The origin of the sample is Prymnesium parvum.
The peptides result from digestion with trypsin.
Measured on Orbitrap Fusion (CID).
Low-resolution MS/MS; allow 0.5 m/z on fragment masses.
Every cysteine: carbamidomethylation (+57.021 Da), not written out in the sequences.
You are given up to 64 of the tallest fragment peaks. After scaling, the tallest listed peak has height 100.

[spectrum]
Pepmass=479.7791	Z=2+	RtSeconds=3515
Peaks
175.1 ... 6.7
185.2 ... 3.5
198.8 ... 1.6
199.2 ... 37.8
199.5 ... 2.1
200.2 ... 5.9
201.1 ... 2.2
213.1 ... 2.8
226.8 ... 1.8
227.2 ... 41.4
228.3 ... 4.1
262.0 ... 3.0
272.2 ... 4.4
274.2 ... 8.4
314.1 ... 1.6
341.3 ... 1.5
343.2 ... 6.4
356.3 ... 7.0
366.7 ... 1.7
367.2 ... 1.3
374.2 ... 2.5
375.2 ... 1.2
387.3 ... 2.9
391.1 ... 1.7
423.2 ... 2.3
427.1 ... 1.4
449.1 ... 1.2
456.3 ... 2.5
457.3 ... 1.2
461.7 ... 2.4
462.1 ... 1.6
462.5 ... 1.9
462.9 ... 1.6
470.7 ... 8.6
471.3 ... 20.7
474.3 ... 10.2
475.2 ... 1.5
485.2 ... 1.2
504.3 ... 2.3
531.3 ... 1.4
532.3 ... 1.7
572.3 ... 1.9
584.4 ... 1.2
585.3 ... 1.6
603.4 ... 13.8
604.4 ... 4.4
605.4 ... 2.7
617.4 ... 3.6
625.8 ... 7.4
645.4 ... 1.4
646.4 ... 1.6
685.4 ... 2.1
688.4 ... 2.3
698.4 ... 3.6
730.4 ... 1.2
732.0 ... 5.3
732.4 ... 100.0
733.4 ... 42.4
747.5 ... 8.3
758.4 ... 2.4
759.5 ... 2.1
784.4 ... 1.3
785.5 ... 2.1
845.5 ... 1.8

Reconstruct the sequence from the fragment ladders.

Charge 2+ and m/z 479.7791 put the neutral mass of the precursor at 957.544 Da.

y ions read from the C-terminal end; the starting point is water plus a proton (19.018):
y1 175.1: +156.1 = R
y2 274.2: +99.1 = V
y3 387.3: +113.1 = L/I
y4 474.3: +87.0 = S
y5 603.4: +129.1 = E
y6 732.4: +129.0 = E
Going from the last y ion to the whole peptide (MH+): 226.2 = perhaps E + P, or L/I + L/I (order unknown)

Reading from the N-terminal end, the b series starts at a proton (1.007):
b2 227.2: +226.2 = perhaps E + P, or L/I + L/I (order unknown)
b3 356.3: +129.1 = E
b 685.4: +329.1 = a gap, not read here
Final b -> MH+ less water: 255.1 = perhaps R + V (order unknown)

Together the steps give [226.2 Da]EESLVR, with each open stretch written as its mass. L stands for leucine or isoleucine, which have the same mass.

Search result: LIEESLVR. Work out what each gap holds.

Gap 226.2 -> LI (226.168)
Total: 957.549 Da calculated, 957.544 Da from the precursor.

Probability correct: 99%
Ions assigned: 175.1 y1; 199.2 a2; 227.2 b2; 274.2 y2; 356.3 b3; 387.3 y3; 423.2 y7(2+); 456.3 y4-H2O; 470.7 p-H2O(2+); 474.3 y4; 475.2 y4 13C; 603.4 y5; 604.4 y5 13C; 685.4 b6; 732.4 y6; 733.4 y6 13C